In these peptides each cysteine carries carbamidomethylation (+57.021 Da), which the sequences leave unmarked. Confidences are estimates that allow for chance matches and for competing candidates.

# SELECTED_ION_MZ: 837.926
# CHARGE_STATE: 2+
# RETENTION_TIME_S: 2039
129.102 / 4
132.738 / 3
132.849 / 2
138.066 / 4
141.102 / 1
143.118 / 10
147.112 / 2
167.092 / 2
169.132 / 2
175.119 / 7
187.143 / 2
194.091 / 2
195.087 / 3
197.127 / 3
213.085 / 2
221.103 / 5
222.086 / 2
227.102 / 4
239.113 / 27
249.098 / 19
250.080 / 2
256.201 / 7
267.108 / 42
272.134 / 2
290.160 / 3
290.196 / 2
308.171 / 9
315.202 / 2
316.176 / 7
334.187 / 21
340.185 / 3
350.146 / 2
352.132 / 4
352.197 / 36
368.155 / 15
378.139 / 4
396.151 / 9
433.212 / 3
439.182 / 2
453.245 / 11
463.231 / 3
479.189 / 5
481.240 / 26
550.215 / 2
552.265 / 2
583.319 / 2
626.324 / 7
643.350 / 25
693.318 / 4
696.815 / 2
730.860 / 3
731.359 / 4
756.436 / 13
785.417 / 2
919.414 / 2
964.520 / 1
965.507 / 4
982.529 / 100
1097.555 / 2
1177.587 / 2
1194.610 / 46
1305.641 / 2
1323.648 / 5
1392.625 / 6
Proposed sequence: ITHEPDPEIPLGSNR
Est. probability: 0.99
Chemical formula: C72H115N21O25
Monoisotopic mass: 1673.8373 Da
Intensity explained: 82%
Bond coverage: 9 of 14
Protein: Inner membrane protein YagU (yagU, P0AAA2)
Residues: 190-204
Species: Escherichia coli
Neutral mass: 1673.837 Da
Residues the ladder does not order: I1-T2, P7-E8, P10-L11, G12-N14
Peak labels:
y1 175.119
a2 187.143
b2-H2O 197.127
internal PD 213.085
internal TH-H2O 221.103
internal EP 227.102
internal TH 239.113
internal HE-H2O 249.098
internal HE 267.108
y2-NH3 272.134
b3-H2O 334.187
internal PEI 340.185
internal THE-H2O 350.146
b3 352.197
internal THE 368.155
y4 433.212
internal EPDP 439.182
a4 453.245
b4-H2O 463.231
internal HEPD 479.189
b4 481.240
internal PDPEI 552.265
y6-NH3 626.324
y6 643.350
b6 693.318
y13++ 730.860
y13++ M+1 731.359
y7 756.436
b8 919.414
y9-H2O 964.520
y9-NH3 965.507
y9 982.529
y10 1097.555
y11-NH3 1177.587
y11 1194.610
y12-H2O 1305.641
y12 1323.648

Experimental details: Species of origin: Escherichia coli. enzyme=trypsin. The instrument in this experiment was Q Exactive; ions were fragmented by HCD.